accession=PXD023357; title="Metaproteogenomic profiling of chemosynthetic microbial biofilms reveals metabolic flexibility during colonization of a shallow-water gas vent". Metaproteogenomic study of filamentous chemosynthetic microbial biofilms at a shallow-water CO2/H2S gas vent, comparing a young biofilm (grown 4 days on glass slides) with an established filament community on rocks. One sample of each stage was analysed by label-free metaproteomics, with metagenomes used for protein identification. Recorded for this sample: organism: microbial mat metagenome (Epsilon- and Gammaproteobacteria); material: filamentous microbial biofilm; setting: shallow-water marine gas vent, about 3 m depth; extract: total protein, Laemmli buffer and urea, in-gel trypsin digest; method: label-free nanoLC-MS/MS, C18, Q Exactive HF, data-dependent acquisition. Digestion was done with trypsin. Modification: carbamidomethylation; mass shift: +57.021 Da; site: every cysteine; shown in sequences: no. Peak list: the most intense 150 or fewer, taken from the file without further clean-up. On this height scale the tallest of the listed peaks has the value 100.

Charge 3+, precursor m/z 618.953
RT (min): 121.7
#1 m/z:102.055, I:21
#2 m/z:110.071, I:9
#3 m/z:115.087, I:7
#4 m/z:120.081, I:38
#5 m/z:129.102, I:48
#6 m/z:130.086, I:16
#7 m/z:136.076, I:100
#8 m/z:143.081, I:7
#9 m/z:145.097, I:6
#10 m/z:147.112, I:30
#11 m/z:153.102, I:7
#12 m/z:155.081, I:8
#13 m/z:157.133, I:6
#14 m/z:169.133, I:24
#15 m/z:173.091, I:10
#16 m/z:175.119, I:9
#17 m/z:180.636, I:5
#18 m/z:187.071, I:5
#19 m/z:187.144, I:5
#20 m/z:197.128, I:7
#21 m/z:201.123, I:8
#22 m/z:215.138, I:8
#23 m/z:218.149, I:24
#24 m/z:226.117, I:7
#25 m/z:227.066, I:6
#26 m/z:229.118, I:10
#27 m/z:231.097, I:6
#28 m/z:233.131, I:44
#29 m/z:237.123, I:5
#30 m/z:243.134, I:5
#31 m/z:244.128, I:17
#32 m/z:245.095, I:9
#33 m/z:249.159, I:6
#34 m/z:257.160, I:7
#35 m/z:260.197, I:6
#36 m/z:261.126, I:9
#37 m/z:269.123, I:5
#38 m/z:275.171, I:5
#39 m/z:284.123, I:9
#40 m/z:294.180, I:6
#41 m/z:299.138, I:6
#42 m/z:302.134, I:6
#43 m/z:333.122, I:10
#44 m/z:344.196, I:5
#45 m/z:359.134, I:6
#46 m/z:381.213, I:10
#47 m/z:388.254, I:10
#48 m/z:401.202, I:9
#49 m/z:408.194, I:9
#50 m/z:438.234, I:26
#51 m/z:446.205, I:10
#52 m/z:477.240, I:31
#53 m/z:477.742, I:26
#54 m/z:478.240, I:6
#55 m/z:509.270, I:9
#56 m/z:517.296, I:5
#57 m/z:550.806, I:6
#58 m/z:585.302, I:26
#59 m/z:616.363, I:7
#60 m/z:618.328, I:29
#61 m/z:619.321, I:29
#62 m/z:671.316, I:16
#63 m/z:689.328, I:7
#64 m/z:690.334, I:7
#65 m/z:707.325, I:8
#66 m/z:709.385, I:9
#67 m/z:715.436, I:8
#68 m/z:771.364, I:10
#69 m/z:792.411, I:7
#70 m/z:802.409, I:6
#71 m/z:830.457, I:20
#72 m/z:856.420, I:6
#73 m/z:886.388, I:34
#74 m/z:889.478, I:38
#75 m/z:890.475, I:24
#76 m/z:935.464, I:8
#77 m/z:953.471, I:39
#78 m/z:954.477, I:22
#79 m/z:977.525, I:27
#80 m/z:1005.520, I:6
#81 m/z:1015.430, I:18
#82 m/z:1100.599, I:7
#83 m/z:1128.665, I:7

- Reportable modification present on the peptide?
  No reportable modification.

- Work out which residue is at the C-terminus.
  K = lysine.

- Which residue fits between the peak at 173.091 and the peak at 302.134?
  Taking the difference yields 129.043, in agreement with glutamate (E), residue mass 129.043.

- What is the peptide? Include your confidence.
  ATEVYYLEDGEFGYAK, 0.99

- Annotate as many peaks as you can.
  Imm-Y = 136.076; y1-H2O = 129.102; Imm-F = 120.081; y8 = 886.388; y1 = 147.112; y5 = 585.302; y4 = 438.234; y2 = 218.149; Imm-E = 102.055; y9 = 1015.430; y1-NH3 = 130.086; y7 = 771.364; y3 = 381.213; b2 = 173.091; b3-H2O = 284.123; b4 = 401.202; b2-H2O = 155.081; y2-NH3 = 201.123; b3 = 302.134; a2 = 145.097

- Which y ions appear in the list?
  y1, y2, y3, y4, y5, y7, y8 and y9.

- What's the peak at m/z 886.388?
  m/z 886.388 is labelled y8, which refers to the last 8 residues (DGEFGYAK), charge 1+.

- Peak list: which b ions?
  b2, b3 and b4.